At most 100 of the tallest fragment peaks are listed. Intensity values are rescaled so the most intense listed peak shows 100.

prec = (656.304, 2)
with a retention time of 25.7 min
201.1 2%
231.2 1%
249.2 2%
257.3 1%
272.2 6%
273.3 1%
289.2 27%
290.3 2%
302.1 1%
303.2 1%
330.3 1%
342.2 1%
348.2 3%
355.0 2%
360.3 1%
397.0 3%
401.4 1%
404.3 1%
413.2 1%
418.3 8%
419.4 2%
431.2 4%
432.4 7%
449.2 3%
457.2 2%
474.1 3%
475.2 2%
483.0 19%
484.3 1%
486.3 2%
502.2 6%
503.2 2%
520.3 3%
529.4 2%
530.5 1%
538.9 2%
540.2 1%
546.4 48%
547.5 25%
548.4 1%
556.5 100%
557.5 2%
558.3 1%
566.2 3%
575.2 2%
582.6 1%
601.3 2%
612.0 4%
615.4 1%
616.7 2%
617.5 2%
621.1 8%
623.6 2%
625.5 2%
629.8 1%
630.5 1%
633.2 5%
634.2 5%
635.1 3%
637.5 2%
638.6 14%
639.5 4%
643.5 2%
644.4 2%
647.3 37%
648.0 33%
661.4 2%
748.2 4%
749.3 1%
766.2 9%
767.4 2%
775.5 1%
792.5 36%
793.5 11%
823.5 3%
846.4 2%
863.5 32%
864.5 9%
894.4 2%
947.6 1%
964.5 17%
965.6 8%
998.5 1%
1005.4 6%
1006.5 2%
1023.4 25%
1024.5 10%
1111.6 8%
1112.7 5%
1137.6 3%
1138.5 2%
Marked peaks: 289.2 (y2 +NR), 418.3 (y3 +E), 546.4 (y4 +K), 792.5 (y6 +MD), 397.0 (y6²⁺), 863.5 (y7 +A), 432.4 (y7²⁺), 964.5 (y8 +T), 483.0 (y8²⁺), 1111.6 (y9 +F), 556.5 (y9²⁺), 621.1 (y10²⁺ +E), 201.1 (b2 +AE), 348.2 (b3 +F), 449.2 (b4 +T), 520.3 (b5 +A), 766.2 (b7 +MD), 894.4 (b8 +K), 1023.4 (b9 +E), 1137.6 (b10 +N), 272.2 (y2-NH3), 644.4 (y5-NH3), 431.2 (b4-H2O), 502.2 (b5-H2O), 1005.4 (b9-H2O), 647.3 (prec-H2O²⁺), 419.4 (y3+i), 503.2 (b5-H2O+i), 767.4 (b7+i), 793.5 (y6+i), 864.5 (y7+i), 965.6 (y8+i), 1024.5 (b9+i), 1112.7 (y9+i), 1138.5 (b10+i)
Rank 1: AEFTAMDKENR
How sure: confident, 99%
Calculated monoisotopic mass: 1310.5925 Da
Matched intensity: 73%
Cleavages seen: 9 of 10
Neutral mass: 1310.593 Da

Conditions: Organism of origin: Magallana gigas. Conditions of this sample: material: gill mitochondria. Protein digestion was performed with trypsin. The peptide ions were fragmented by CID. Fragment tolerance: 0.5 m/z.